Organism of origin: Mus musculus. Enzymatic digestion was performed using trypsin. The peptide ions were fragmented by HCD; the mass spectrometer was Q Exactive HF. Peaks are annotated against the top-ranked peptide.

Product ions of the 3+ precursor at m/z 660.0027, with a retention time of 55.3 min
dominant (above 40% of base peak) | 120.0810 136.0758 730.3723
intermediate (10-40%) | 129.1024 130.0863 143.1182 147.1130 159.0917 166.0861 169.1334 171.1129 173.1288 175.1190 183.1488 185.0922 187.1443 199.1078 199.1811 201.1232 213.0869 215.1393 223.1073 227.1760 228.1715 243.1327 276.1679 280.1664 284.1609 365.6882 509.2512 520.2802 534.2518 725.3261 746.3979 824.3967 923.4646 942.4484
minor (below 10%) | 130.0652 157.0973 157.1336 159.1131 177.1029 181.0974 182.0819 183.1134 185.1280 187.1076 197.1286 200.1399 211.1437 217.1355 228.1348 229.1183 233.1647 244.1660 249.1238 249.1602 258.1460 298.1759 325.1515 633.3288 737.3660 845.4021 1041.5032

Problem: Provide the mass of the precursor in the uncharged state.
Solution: In daltons, 1976.986, from (m/z − 1.00728) × 3.

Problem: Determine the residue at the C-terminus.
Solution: Arginine [R].

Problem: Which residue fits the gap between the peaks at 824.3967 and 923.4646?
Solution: The observed gap, 99.0679, agrees with the residue mass of valine (V), 99.0684.

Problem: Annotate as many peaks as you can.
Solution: {"y1 +R": 175.1190, "y2 +T": 276.1679, "y4 +EE": 534.2518, "y5 +V": 633.3288, "y6 +P": 730.3723, "y6^2+": 365.6882, "y7 +D": 845.4021, "y8 +P": 942.4484, "b2 +SP": 185.0922, "b6": 725.3261, "b7 +V": 824.3967, "b8 +V": 923.4646, "a2": 157.0973, "int(PPWQ)": 509.2512, "int(PPWQEV)": 737.3660, "imm W": 159.0917}

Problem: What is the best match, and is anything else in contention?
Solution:
- SPPWQEVVLPDPVEETR (0.99)

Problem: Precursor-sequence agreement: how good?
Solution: Calculated m/z: 660.0021; error: +1.0 ppm.

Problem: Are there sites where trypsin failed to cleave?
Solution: Zero missed sites.

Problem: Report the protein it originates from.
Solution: Large ribosomal subunit protein bL21m (Mrpl21, Q9D1N9), residues 62 to 78.